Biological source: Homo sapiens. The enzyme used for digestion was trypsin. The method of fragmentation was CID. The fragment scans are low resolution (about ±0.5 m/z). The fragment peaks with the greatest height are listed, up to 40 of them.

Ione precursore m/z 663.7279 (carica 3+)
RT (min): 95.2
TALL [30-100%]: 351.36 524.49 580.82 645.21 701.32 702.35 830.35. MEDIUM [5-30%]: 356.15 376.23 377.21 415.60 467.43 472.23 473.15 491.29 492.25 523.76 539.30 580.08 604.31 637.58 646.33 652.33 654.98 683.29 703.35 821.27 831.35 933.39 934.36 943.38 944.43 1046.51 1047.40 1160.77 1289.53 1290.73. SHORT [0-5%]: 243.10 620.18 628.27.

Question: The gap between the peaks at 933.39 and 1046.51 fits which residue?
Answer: Taking the difference yields 113.12, in agreement with leucine or isoleucine (L/I), residue mass 113.08.

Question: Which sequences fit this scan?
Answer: (tmt)-SIFGDALLIEPLDK(tmt) (confidence 0.99)

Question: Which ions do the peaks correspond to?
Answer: 351.36 is y4 2+, 376.23 is y1, 377.21 is y1 M+1, 415.60 is y5 2+, 467.43 is b7 2+, 472.23 is y6 2+, 473.15 is y2-H2O, 491.29 is y2, 523.76 is b8 2+, 580.82 is b9 2+, 604.31 is y3, 645.21 is b10 2+, 683.29 is y4-H2O, 701.32 is y4, 702.35 is y4 M+1, 830.35 is y5, 831.35 is y5 M+1, 933.39 is b7, 943.38 is y6, 1046.51 is b8

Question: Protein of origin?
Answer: 1-phosphatidylinositol 4,5-bisphosphate phosphodiesterase beta-3 (PLCB3, Q01970), residues 431 to 444.